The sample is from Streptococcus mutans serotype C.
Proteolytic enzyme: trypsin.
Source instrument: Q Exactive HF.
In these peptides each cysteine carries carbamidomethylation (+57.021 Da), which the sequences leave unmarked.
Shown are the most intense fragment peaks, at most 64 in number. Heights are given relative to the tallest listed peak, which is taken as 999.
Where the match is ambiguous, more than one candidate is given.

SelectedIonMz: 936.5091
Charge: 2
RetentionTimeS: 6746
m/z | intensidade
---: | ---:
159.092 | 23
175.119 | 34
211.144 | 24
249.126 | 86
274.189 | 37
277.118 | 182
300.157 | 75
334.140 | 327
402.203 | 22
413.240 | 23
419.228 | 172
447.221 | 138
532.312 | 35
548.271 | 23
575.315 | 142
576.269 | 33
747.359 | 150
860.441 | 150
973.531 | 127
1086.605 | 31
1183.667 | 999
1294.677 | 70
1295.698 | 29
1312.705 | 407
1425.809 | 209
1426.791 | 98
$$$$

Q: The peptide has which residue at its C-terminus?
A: Arginine, written R.

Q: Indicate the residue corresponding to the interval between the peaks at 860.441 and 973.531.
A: Gap 113.090: leucine or isoleucine (L/I), residue mass 113.084.

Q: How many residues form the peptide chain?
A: 17 amino acid residues.

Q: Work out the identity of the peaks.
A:
- 175.119: y1
- 211.144: internal PI
- 249.126: a2
- 274.189: y2
- 277.118: b2
- 300.157: internal EGL
- 334.140: b3
- 413.240: internal EGLI
- 419.228: a4
- 447.221: b4
- 575.315: y5
- 747.359: y7
- 860.441: y8
- 973.531: y9
- 1086.605: y10
- 1183.667: y11
- 1294.677: y12-H2O
- 1295.698: y12-NH3
- 1312.705: y12
- 1425.809: y13

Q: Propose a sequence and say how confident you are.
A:
  FEGLIEPIILGDATEVR (99%)

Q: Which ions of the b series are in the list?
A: b2, b3 and b4.

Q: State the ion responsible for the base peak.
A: mz=1183.667; ion=y11; description=the last 11 residues (PIILGDATEVR), charge 1+

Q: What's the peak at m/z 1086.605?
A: m/z 1086.605 represents y10, namely the last 10 residues (IILGDATEVR), charge 1+.